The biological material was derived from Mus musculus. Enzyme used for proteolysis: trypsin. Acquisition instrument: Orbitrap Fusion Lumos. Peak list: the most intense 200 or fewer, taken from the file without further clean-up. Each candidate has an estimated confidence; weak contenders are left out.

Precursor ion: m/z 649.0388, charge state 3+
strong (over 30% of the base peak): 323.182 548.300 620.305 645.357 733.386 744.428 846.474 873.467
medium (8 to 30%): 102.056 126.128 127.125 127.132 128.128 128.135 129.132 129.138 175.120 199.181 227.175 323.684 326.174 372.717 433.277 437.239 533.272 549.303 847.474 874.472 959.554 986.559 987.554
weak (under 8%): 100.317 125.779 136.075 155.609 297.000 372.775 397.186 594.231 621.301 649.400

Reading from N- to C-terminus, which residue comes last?
Arginine, i.e. R.

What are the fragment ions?
102.056 imm(E), 126.128 reporter ion, 127.125 reporter ion, 127.132 reporter ion, 128.128 reporter ion, 128.135 reporter ion, 129.132 reporter ion, 129.138 reporter ion, 175.120 y1, 199.181 internal LL-28, 227.175 internal LL, 326.174 internal PVE, 433.277 b1, 533.272 y4, 548.300 b2, 549.303 b2 iso1, 620.305 y5, 645.357 b3, 733.386 y6, 744.428 b4, 846.474 y7, 847.474 y7 iso1, 873.467 b5, 874.472 b5 iso1, 959.554 y8, 986.559 b6, 987.554 b6 iso1

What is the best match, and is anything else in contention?
[+304.2071]-QDPVELLLLSTQER (prob. 0.99)

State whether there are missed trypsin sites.
There are none.

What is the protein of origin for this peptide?
Diacylglycerol lipase-alpha (Dagla, Q6WQJ1), residues 754 to 767.